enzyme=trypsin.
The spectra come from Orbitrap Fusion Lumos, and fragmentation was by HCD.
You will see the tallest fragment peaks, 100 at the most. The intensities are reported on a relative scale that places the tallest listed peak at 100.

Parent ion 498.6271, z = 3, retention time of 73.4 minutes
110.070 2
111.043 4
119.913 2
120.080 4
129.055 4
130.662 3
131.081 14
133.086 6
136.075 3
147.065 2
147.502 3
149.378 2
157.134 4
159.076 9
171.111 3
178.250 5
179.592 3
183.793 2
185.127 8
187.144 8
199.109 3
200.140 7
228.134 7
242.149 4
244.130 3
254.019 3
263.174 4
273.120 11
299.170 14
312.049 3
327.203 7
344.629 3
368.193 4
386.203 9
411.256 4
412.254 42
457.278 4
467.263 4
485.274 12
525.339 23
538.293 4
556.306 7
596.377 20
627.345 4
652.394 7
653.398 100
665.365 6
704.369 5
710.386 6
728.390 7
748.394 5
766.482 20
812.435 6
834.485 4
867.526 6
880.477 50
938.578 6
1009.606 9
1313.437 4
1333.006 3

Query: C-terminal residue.
Arginine (R).

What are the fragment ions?
a2 at 131.081, b2 at 159.076, y1 at 185.127, int(NL-CO) at 200.140, int(NL) at 228.134, int(VAA) at 242.149, int(AAT) at 244.130, y4++ at 263.174, b3 at 273.120, y2 at 299.170, y6++ at 327.203, b4-H2O at 368.193, b4 at 386.203, y3 at 412.254, a5 at 457.278, b5-H2O at 467.263, b5 at 485.274, y4 at 525.339, b6-H2O at 538.293, b6 at 556.306, y5 at 596.377, b7 at 627.345, y6 at 653.398, b8-H2O at 710.386, b8 at 728.390, y7 at 766.482, y8 at 867.526, b10-H2O at 880.477, y9 at 938.578, y10 at 1009.606

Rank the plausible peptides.
- SANLVAATLGAILNR[Label:13C(6)15N(4)] [very strong, 99%]

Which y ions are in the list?
y1, y2, y3, y4, y5, y6, y7, y8, y9 and y10.

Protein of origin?
Hexokinase-1 (HK1, P19367), residues 382 to 396.